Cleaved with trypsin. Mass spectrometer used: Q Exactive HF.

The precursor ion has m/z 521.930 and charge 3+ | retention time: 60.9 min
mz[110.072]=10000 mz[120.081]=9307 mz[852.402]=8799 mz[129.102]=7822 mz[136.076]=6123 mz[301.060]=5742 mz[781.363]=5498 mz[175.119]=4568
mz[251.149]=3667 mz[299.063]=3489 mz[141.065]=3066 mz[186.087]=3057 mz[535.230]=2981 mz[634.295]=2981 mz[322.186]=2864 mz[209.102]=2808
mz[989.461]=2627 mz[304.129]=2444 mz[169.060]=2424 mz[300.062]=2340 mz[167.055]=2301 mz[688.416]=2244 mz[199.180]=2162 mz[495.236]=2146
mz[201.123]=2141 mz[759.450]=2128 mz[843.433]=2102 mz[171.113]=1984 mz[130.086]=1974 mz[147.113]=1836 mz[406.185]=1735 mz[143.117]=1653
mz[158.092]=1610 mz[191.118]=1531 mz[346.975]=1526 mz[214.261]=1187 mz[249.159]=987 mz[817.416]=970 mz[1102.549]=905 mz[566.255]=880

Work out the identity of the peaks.
175.119 -> y_1+ | 406.185 -> y_3+ | 535.230 -> y_4+ | 634.295 -> y_5+ | 781.363 -> y_6+ | 852.402 -> y_7+ | 989.461 -> y_8+ | 495.236 -> y_8++ | 1102.549 -> y_9+ | 186.087 -> b_2+ | 169.060 -> b_2-NH3+ | 158.092 -> a_2+ | 209.102 -> internal-HA | 251.149 -> internal-LH | 322.186 -> internal-LHA | 110.072 -> H immonium | 120.081 -> F immonium | 136.076 -> Y immonium

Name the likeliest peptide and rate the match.
ANYLLHAFVEC[+57.0215]AR [0.99]